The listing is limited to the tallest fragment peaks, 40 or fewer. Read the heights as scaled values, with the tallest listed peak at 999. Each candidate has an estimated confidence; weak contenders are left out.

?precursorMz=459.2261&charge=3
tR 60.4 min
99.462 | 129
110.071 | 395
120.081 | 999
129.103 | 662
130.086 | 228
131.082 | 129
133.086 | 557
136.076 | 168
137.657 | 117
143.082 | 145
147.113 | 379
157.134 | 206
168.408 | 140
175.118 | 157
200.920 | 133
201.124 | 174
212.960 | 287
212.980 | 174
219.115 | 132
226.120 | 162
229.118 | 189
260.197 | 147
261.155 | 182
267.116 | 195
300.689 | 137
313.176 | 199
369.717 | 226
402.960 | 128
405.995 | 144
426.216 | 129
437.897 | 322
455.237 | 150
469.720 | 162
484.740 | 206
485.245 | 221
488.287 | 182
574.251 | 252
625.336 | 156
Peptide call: M(+15.99)FIDDLHNLNK, 99%
Formula: C60H94N16O19S; Mass error: -2.7 ppm; Share of listed intensity explained: 56%; Backbone bonds with an ion: 6 of 10; Source protein: Large ribosomal subunit protein mL51 (MRPL51, P0C2B6); Taxon: Bos taurus; Order not fixed by the main ion series: M1-I3, N8-L9
Peak identities: 110.071 [immonium H]; 120.081 [immonium F]; 129.103 [y1-H2O]; 130.086 [y1-NH3]; 131.082 [y2(2+)]; 147.113 [y1]; 261.155 [y2]; 267.116 [a2]; 313.176 [y5(2+)]; 369.717 [y6(2+)]; 437.897 [p-CH4SO(3+)]; 484.740 [y8(2+)]; 485.245 [y8(2+)+i]; 488.287 [y4]; 574.251 [b5-CH4SO]; 625.336 [y5]

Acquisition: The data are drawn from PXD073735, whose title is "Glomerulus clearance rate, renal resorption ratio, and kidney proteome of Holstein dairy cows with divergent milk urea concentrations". Sample: Bos taurus. Sample conditions: strain: German Holstein; material: kidney cortex and medulla; medium: total mixed ration, 15% crude protein. Protease used: trypsin. Recorded on Q Exactive HF.